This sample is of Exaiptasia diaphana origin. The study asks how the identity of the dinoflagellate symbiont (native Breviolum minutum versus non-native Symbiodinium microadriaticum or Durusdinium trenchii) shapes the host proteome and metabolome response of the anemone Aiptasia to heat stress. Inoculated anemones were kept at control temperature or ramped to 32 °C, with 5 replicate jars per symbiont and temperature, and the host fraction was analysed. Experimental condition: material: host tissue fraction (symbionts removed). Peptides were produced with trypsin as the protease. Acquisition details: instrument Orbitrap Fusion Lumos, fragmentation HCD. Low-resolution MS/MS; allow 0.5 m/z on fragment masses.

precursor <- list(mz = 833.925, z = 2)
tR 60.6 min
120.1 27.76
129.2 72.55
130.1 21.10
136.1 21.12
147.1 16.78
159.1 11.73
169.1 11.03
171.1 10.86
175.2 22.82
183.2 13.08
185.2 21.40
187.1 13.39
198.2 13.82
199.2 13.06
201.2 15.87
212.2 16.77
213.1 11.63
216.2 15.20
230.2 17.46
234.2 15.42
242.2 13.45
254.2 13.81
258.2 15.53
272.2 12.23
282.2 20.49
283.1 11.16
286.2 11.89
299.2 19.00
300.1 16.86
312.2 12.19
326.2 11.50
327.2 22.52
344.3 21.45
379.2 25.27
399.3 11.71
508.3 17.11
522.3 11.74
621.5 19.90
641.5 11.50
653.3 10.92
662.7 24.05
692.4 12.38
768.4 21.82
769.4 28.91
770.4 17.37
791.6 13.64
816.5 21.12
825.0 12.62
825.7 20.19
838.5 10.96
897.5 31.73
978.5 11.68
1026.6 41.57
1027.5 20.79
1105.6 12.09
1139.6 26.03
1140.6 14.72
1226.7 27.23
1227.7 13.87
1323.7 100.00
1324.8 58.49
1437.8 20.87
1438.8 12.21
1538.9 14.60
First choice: KTNPSLEEFIEGFR
Estimated confidence: almost certain, 99%
Mods: none
Chemical formula: C75H115N19O24
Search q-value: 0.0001
From protein: EF-hand domain-containing protein (A0A913YBM6)
Residues whose order the peaks leave open: G12-F13
Ions assigned: y11 (1323.7), y11 13C (1324.8), y8 (1026.6), y7 (897.5), immonium F (120.1), y10 (1226.7), y9 (1139.6), y3 (379.2), y11++ (662.7), y1 (175.2), b3-NH3 (327.2), y6 (768.4), b3 (344.3), y12 (1437.8), y8 13C (1027.5), y5 (621.5), b2 (230.2), y4 (508.3), b2-H2O (212.2), y9 13C (1140.6), y13 (1538.9), y10 13C (1227.7), p-H2O++ (825.0), y12 13C (1438.8), b3-H2O (326.2), b6 (641.5)